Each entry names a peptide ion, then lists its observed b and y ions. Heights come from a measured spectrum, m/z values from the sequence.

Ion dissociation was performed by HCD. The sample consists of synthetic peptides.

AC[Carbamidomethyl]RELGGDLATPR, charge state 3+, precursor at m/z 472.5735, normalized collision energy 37
Peak: 175.119 / 392 = y1
Peak: 232.075 / 29 = b2
Peak: 259.113 / 24 = b4 2+
Peak: 272.172 / 296 = y2
Peak: 373.219 / 407 = y3
Peak: 388.176 / 116 = b3
Peak: 430.190 / 28 = b8 2+
Peak: 444.257 / 934 = y4
Peak: 517.219 / 205 = b4
Peak: 557.341 / 271 = y5
Peak: 592.823 / 20 = y11 2+
Peak: 630.303 / 112 = b5
Peak: 672.367 / 70 = y6
Peak: 672.838 / 98 = y12 2+
Peak: 687.324 / 91 = b6
Peak: 729.389 / 54 = y7
Peak: 744.346 / 102 = b7
Peak: 786.410 / 129 = y8
Peak: 859.373 / 1000 = b8
Peak: 972.457 / 27 = b9

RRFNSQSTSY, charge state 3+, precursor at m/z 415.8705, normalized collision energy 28
Peak: 182.081 / 825 = y1
Peak: 269.113 / 300 = y2
Peak: 287.664 / 12 = b4 2+
Peak: 331.180 / 41 = b5 2+
Peak: 395.209 / 192 = b6 2+
Peak: 438.725 / 242 = b7 2+
Peak: 489.249 / 547 = b8 2+
Peak: 532.765 / 1000 = b9 2+
Peak: 977.491 / 14 = b8

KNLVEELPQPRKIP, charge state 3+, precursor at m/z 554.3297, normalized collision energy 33
Peak: 116.071 / 1000 = y1
Peak: 229.155 / 70 = y2
Peak: 243.145 / 74 = b2
Peak: 305.705 / 16 = y5 2+
Peak: 356.229 / 96 = b3
Peak: 418.261 / 281 = y7 2+
Peak: 455.298 / 84 = b4
Peak: 474.803 / 105 = y8 2+
Peak: 513.351 / 26 = y4
Peak: 539.324 / 46 = y9 2+
Peak: 584.340 / 120 = b5
Peak: 603.846 / 94 = y10 2+
Peak: 610.404 / 379 = y5
Peak: 653.380 / 153 = y11 2+
Peak: 709.922 / 100 = y12 2+
Peak: 713.383 / 321 = b6
Peak: 716.917 / 228 = b12 2+
Peak: 738.462 / 96 = y6
Peak: 766.943 / 119 = y13 2+
Peak: 773.459 / 240 = b13 2+
Peak: 826.467 / 191 = b7
Peak: 835.515 / 692 = y7
Peak: 948.599 / 55 = y8
Peak: 1077.641 / 68 = y9
Peak: 1206.684 / 62 = y10
Peak: 1304.732 / 19 = b11
Peak: 1305.753 / 26 = y11

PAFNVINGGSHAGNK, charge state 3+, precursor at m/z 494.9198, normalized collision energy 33
Peak: 147.113 / 477 = y1
Peak: 169.097 / 699 = b2
Peak: 195.111 / 51 = y4 2+
Peak: 316.166 / 253 = b3
Peak: 318.177 / 115 = y3
Peak: 364.178 / 151 = y8 2+
Peak: 389.214 / 201 = y4
Peak: 421.199 / 155 = y9 2+
Peak: 430.208 / 654 = b4
Peak: 477.741 / 70 = y10 2+
Peak: 529.277 / 896 = b5
Peak: 584.297 / 112 = y12 2+
Peak: 613.305 / 136 = y6
Peak: 642.361 / 58 = b6
Peak: 657.831 / 80 = y13 2+
Peak: 670.327 / 150 = y7
Peak: 693.350 / 118 = y14 2+
Peak: 727.348 / 600 = y8
Peak: 841.391 / 1000 = y9
Peak: 954.475 / 307 = y10

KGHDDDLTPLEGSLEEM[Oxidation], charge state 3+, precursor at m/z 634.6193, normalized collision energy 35
Peak: 166.053 / 1000 = y1
Peak: 186.124 / 9 = b2
Peak: 295.096 / 183 = y2
Peak: 323.183 / 67 = b3
Peak: 334.635 / 102 = b6 2+
Peak: 391.177 / 65 = b7 2+
Peak: 424.138 / 26 = y3
Peak: 438.210 / 51 = b4
Peak: 441.701 / 132 = b8 2+
Peak: 490.228 / 208 = b9 2+
Peak: 537.222 / 30 = y4
Peak: 546.770 / 55 = b10 2+
Peak: 553.237 / 52 = b5
Peak: 611.291 / 78 = b11 2+
Peak: 639.802 / 49 = b12 2+
Peak: 668.263 / 182 = b6
Peak: 681.276 / 17 = y6
Peak: 683.318 / 26 = b13 2+
Peak: 781.348 / 232 = b7
Peak: 810.319 / 15 = y7
Peak: 882.395 / 577 = b8
Peak: 1020.455 / 47 = y9
Peak: 1092.532 / 66 = b10
Peak: 1221.575 / 14 = b11
Peak: 1365.628 / 17 = b13

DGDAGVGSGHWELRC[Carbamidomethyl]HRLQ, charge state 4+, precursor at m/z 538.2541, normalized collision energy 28
Peak: 147.076 / 240 = y1
Peak: 173.056 / 229 = b2
Peak: 260.160 / 13 = y2
Peak: 288.083 / 353 = b3
Peak: 359.120 / 46 = b4
Peak: 416.141 / 35 = b5
Peak: 435.230 / 15 = y6 2+
Peak: 478.911 / 17 = y10 3+
Peak: 491.772 / 108 = y7 2+
Peak: 497.918 / 33 = y11 3+
Peak: 526.928 / 72 = y12 3+
Peak: 545.936 / 835 = y13 3+
Peak: 556.293 / 45 = y8 2+
Peak: 578.958 / 318 = y14 3+
Peak: 597.966 / 1000 = y15 3+
Peak: 621.645 / 563 = y16 3+
Peak: 649.333 / 106 = y9 2+
Peak: 659.987 / 228 = y17 3+
Peak: 678.994 / 47 = y18 3+
Peak: 717.862 / 39 = y10 2+
Peak: 746.373 / 68 = y11 2+
Peak: 789.889 / 77 = y12 2+
Peak: 818.400 / 463 = y13 2+
Peak: 867.934 / 31 = y14 2+
Peak: 896.445 / 44 = y15 2+

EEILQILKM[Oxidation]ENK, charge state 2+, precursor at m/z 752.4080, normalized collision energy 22
Peak: 147.113 / 296 = y1
Peak: 259.092 / 493 = b2
Peak: 261.156 / 848 = y2
Peak: 372.177 / 750 = b3
Peak: 485.261 / 341 = b4
Peak: 537.234 / 383 = y4
Peak: 566.823 / 508 = y9 2+
Peak: 613.319 / 385 = b5
Peak: 623.365 / 1000 = y10 2+
Peak: 665.329 / 688 = y5
Peak: 687.887 / 91 = y11 2+
Peak: 726.403 / 424 = b6
Peak: 778.413 / 689 = y6
Peak: 839.487 / 230 = b7
Peak: 891.497 / 584 = y7
Peak: 1019.555 / 689 = y8
Peak: 1132.639 / 309 = y9
Peak: 1243.660 / 539 = b10
Peak: 1357.703 / 198 = b11

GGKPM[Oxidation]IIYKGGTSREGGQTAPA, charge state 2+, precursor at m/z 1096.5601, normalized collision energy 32
Peak: 187.108 / 390 = y2
Peak: 243.145 / 115 = b3
Peak: 340.198 / 94 = b4
Peak: 600.317 / 234 = b6
Peak: 713.401 / 271 = b7
Peak: 853.438 / 90 = b17 2+
Peak: 853.447 / 90 = y17 2+
Peak: 917.467 / 95 = b18 2+
Peak: 967.991 / 121 = b19 2+
Peak: 973.470 / 134 = y10
Peak: 975.491 / 573 = y19 2+
Peak: 1003.510 / 494 = b20 2+
Peak: 1039.539 / 95 = y20 2+
Peak: 1074.517 / 89 = y11
Peak: 1131.539 / 272 = y12
Peak: 1188.560 / 1000 = y13
Peak: 1316.655 / 635 = y14
Peak: 1479.719 / 732 = y15
Peak: 1592.803 / 318 = y16